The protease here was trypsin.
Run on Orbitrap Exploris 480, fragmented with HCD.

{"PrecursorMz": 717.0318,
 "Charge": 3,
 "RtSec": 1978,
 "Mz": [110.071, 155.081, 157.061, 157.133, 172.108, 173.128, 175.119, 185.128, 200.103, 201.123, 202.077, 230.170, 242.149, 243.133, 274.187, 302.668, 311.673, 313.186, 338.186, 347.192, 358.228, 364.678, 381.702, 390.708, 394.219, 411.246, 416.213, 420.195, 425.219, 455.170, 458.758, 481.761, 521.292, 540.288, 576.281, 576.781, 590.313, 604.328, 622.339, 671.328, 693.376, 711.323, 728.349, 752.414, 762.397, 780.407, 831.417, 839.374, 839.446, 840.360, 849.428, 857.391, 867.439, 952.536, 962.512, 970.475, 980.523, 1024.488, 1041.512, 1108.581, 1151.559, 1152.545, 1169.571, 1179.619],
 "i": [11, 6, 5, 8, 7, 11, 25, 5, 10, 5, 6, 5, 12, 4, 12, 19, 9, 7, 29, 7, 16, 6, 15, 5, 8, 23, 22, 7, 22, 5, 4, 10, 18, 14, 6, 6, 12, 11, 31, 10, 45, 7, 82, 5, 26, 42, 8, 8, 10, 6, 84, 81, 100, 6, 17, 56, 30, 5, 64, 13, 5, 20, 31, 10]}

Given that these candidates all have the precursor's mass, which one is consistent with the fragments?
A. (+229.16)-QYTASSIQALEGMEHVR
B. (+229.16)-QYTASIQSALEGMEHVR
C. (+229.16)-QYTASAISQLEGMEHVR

Choice A, (+229.16)-QYTASSIQALEGMEHVR.

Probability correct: 0.99
What each peak is: y1 175.119; y2 274.187; y3 411.246; y4 540.288; y5 671.328; y6 728.349; y6 2+ 364.678; y7 857.391; y8 970.475; y9 1041.512; y10 1169.571; b1 358.228; b2 521.292; b3 622.339; b4 693.376; b5 780.407; b6 867.439; b7 980.523; b8 1108.581; b9 1179.619; y3-NH3 394.219; y6-NH3 711.323; y7-H2O 839.374; y7-NH3 840.360; y7-H2O 2+ 420.195; y9-NH3 1024.488; y10-H2O 1151.559; y10-NH3 1152.545; y10-H2O 2+ 576.281; y10-NH3 2+ 576.781; b3-H2O 604.328; b5-H2O 762.397; b6-H2O 849.428; b7-H2O 962.512; a5 752.414; a6 839.446; internal AL-CO 157.133; internal QA-CO 172.108; internal SI-CO 173.128; internal AL 185.128; internal QA 200.103; internal SI 201.123; internal IQ 242.149; internal LE 243.133; internal IQA 313.186; internal SSIQ 416.213; internal GMEH 455.170; imm. H 110.071; tag ion 230.170